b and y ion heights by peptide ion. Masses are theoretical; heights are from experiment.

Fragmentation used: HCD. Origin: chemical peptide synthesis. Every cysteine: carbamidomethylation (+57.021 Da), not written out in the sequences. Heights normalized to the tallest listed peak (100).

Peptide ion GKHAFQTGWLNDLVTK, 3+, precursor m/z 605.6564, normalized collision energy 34
147.11 = 77.9 (y1)
186.12 = 14.7 (b2)
248.16 = 60.3 (y2)
347.23 = 32.3 (y3)
394.22 = 13.2 (b4)
414.21 = 7.4 (b8++)
460.31 = 23.5 (y4)
494.78 = 4.4 (y8++)
507.25 = 14.7 (b9++)
541.29 = 20.6 (b5)
575.34 = 30.9 (y5)
669.35 = 13.2 (b6)
678.33 = 10.3 (b12++)
689.38 = 100.0 (y6)
770.39 = 11.8 (b7)
784.40 = 13.2 (b14++)
802.47 = 77.9 (y7)
827.42 = 29.4 (b8)
988.55 = 17.7 (y8)
1013.50 = 20.6 (b9)
1045.57 = 13.2 (y9)
1146.62 = 11.8 (y10)

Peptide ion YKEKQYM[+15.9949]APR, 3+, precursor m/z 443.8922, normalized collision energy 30
175.12 = 10.0 (y1)
272.17 = 28.0 (y2)
292.17 = 17.0 (b2)
327.16 = 7.0 (y5++)
339.18 = 6.0 (b5++)
343.21 = 51.0 (y3)
391.19 = 3.0 (y6++)
420.72 = 4.0 (b6++)
421.21 = 8.0 (b3)
455.23 = 37.0 (y7++)
490.24 = 30.0 (y4)
519.76 = 95.0 (y8++)
549.30 = 5.0 (b4)
583.80 = 100.0 (y9++)
653.31 = 41.0 (y5)
677.36 = 6.0 (b5)
781.37 = 43.0 (y6)
909.46 = 7.0 (y7)
1038.50 = 3.0 (y8)

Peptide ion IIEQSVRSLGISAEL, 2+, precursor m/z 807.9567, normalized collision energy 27
132.10 = 8.0 (y1)
227.18 = 42.0 (b2)
261.14 = 38.0 (y2)
332.18 = 10.0 (y3)
356.22 = 12.0 (b3)
419.21 = 28.0 (y4)
457.26 = 3.0 (b8++)
484.28 = 5.0 (b4)
513.80 = 4.0 (b9++)
532.30 = 3.0 (y5)
542.31 = 19.0 (b10++)
571.31 = 7.0 (b5)
589.32 = 7.0 (y6)
598.85 = 10.0 (b11++)
642.37 = 16.0 (b12++)
670.38 = 2.0 (b6)
677.89 = 5.0 (b13++)
702.40 = 2.0 (y7)
742.41 = 7.0 (b14++)
789.44 = 4.0 (y8)
826.48 = 13.0 (b7)
913.51 = 12.0 (b8)
945.54 = 14.0 (y9)
1026.59 = 43.0 (b9)
1044.60 = 8.0 (y10)
1083.62 = 43.0 (b10)
1131.64 = 16.0 (y11)
1196.70 = 100.0 (b11)
1259.70 = 11.0 (y12)
1283.73 = 21.0 (b12)
1354.77 = 35.0 (b13)
1388.74 = 29.0 (y13)
1483.81 = 5.0 (b14)
1501.82 = 3.0 (y14)

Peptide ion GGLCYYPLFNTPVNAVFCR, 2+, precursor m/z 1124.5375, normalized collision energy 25
175.12 = 3.0 (y1)
228.13 = 2.0 (b3)
335.15 = 4.0 (y2)
388.16 = 7.0 (b4)
482.22 = 14.0 (y3)
551.23 = 17.0 (b5)
581.29 = 6.0 (y4)
652.32 = 4.0 (y5)
714.29 = 31.0 (b6)
766.37 = 7.0 (y6)
767.90 = 20.0 (y13++)
811.34 = 2.0 (b7)
849.43 = 15.0 (y14++)
924.43 = 7.0 (b8)
962.49 = 34.0 (y8)
1010.97 = 2.0 (y16++)
1063.54 = 14.0 (y9)
1071.50 = 8.0 (b9)
1177.58 = 23.0 (y10)
1185.54 = 2.0 (b10)
1286.59 = 4.0 (b11)
1324.65 = 16.0 (y11)
1437.73 = 4.0 (y12)
1534.78 = 100.0 (y13)
1697.85 = 12.0 (y14)
1766.86 = 1.0 (b16)
1860.91 = 3.0 (y15)

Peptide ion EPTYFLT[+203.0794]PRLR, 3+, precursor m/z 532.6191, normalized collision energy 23
175.12 = 1.0 (y1)
227.10 = 2.0 (b2)
271.18 = 3.0 (y4++)
423.25 = 11.0 (y5++)
479.79 = 38.0 (y6++)
553.32 = 100.0 (y7++)
634.85 = 29.0 (y8++)
685.38 = 54.0 (y9++)

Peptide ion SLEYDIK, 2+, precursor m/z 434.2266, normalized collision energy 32
147.11 = 41.0 (y1)
201.12 = 53.0 (b2)
260.20 = 100.0 (y2)
330.17 = 5.0 (b3)
375.22 = 24.0 (y3)
493.23 = 6.0 (b4)
538.29 = 28.0 (y4)
667.33 = 64.0 (y5)
780.41 = 4.0 (y6)

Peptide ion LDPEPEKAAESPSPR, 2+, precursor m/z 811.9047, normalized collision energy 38
175.12 = 5.0 (y1)
229.12 = 5.0 (b2)
272.17 = 6.0 (y2)
326.17 = 5.0 (b3)
359.20 = 2.0 (y3)
455.21 = 3.0 (b4)
456.26 = 15.0 (y4)
471.75 = 25.0 (y9++)
536.28 = 5.0 (y10++)
543.29 = 47.0 (y5)
584.80 = 80.0 (y11++)
649.32 = 3.0 (y12++)
672.33 = 24.0 (y6)
697.85 = 22.0 (y13++)
743.37 = 52.0 (y7)
755.36 = 3.0 (y14++)
814.41 = 79.0 (y8)
942.50 = 38.0 (y9)
1071.54 = 16.0 (y10)
1168.60 = 100.0 (y11)
1297.64 = 6.0 (y12)
1394.69 = 6.0 (y13)

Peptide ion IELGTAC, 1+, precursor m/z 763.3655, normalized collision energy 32
179.05 = 100.0 (y1)
243.13 = 99.0 (b2)
250.09 = 91.0 (y2)
351.13 = 21.0 (y3)
356.22 = 14.0 (b3)
408.15 = 20.0 (y4)
413.24 = 7.0 (b4)
521.24 = 38.0 (y5)

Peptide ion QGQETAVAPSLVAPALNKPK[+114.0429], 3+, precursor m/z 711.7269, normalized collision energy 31
186.09 = 2.0 (b2)
261.16 = 3.0 (y1)
314.15 = 4.0 (b3)
358.21 = 37.0 (y2)
441.26 = 67.0 (y7++)
443.19 = 3.0 (b4)
476.78 = 14.0 (y8++)
486.30 = 11.0 (y3)
544.24 = 1.0 (b5)
600.35 = 16.0 (y4)
615.27 = 7.0 (b6)
674.90 = 4.0 (y12++)
710.42 = 2.0 (y13++)
713.43 = 17.0 (y5)
714.34 = 21.0 (b7)
784.47 = 13.0 (y6)
785.38 = 33.0 (b8)
881.52 = 100.0 (y7)
952.56 = 22.0 (y8)
969.46 = 9.0 (b10)
1051.63 = 7.0 (y9)
1082.55 = 13.0 (b11)
1181.62 = 2.0 (b12)
1252.65 = 2.0 (b13)
1348.79 = 2.0 (y12)

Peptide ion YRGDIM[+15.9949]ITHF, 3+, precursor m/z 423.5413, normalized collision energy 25
166.09 = 14.0 (y1)
246.61 = 8.0 (b4++)
259.14 = 3.0 (y4++)
303.15 = 35.0 (y2)
320.17 = 2.0 (b2)
332.66 = 13.0 (y5++)
376.67 = 11.0 (b6++)
389.20 = 8.0 (y6++)
404.19 = 40.0 (y3)
492.22 = 96.0 (b4)
517.28 = 67.0 (y4)
553.28 = 2.0 (y9++)
605.30 = 100.0 (b5)
664.31 = 26.0 (y5)
752.34 = 16.0 (b6)

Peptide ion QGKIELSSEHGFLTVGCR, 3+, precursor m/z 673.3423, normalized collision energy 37
168.08 = 16.0 (y2++)
175.12 = 15.0 (y1)
186.09 = 4.0 (b2)
314.18 = 2.0 (b3)
392.17 = 15.0 (y3)
427.27 = 3.0 (b4)
491.24 = 16.0 (y4)
523.76 = 27.0 (y9++)
556.31 = 2.0 (b5)
592.29 = 45.0 (y5)
631.80 = 3.0 (y11++)
657.33 = 3.0 (b12++)
675.32 = 11.0 (y12++)
705.37 = 39.0 (y6)
731.86 = 7.0 (y13++)
796.38 = 10.0 (y14++)
852.44 = 31.0 (y7)
852.92 = 5.0 (y15++)
909.46 = 100.0 (y8)
972.50 = 4.0 (b9)
1046.52 = 26.0 (y9)
1175.56 = 5.0 (y10)
1262.59 = 8.0 (y11)
1349.63 = 11.0 (y12)

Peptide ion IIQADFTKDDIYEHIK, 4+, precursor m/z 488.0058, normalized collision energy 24
147.11 = 20.0 (y1)
227.18 = 100.0 (b2)
260.20 = 13.3 (y2)
345.18 = 40.0 (y5++)
355.23 = 13.3 (b3)
397.26 = 20.0 (y3)
401.73 = 20.0 (y6++)
459.24 = 6.7 (y7++)
470.24 = 13.3 (y11+++)
508.58 = 13.3 (y12+++)
516.75 = 6.7 (y8++)
526.30 = 40.0 (y4)
532.26 = 33.3 (y13+++)
563.94 = 13.3 (b14+++)
574.29 = 13.3 (b10++)
574.95 = 100.0 (y14+++)
580.80 = 13.3 (y9++)
612.64 = 80.0 (y15+++)
631.32 = 33.3 (y10++)
689.36 = 80.0 (y5)
704.86 = 33.3 (y11++)
762.37 = 53.3 (y12++)
797.89 = 100.0 (y13++)
802.45 = 6.7 (y6)
861.92 = 20.0 (y14++)
1032.50 = 6.7 (y8)

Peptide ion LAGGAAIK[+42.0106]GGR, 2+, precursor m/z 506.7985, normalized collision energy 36
175.12 = 4.0 (y1)
185.13 = 21.0 (b2)
232.14 = 2.0 (y2)
242.15 = 5.0 (b3)
286.68 = 3.0 (y5++)
289.16 = 18.0 (y3)
299.17 = 3.0 (b4)
322.20 = 3.0 (y6++)
370.21 = 5.0 (b5)
441.25 = 4.0 (b6)
459.27 = 32.0 (y4)
572.35 = 28.0 (y5)
643.39 = 38.0 (y6)
714.43 = 11.0 (y7)
771.45 = 14.0 (y8)
828.47 = 100.0 (y9)
899.51 = 39.0 (y10)

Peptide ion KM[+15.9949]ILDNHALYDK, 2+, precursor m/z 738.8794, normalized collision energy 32
147.11 = 56.1 (y1)
262.14 = 100.0 (y2)
276.14 = 35.1 (b2)
389.22 = 19.3 (b3)
425.20 = 94.7 (y3)
434.72 = 45.6 (b7++)
470.24 = 82.5 (b8++)
502.31 = 15.8 (b4)
526.78 = 21.1 (b9++)
538.29 = 49.1 (y4)
601.31 = 15.8 (y10++)
609.32 = 42.1 (y5)
617.33 = 19.3 (b5)
665.83 = 31.6 (b11++)
674.83 = 26.3 (y11++)
731.38 = 12.3 (b6)
746.38 = 29.8 (y6)
860.43 = 52.6 (y7)
868.43 = 14.0 (b7)
939.47 = 24.6 (b8)
975.45 = 66.6 (y8)
1052.56 = 19.3 (b9)
1088.54 = 87.7 (y9)
1201.62 = 100.0 (y10)
1330.65 = 10.5 (b11)
1348.66 = 26.3 (y11)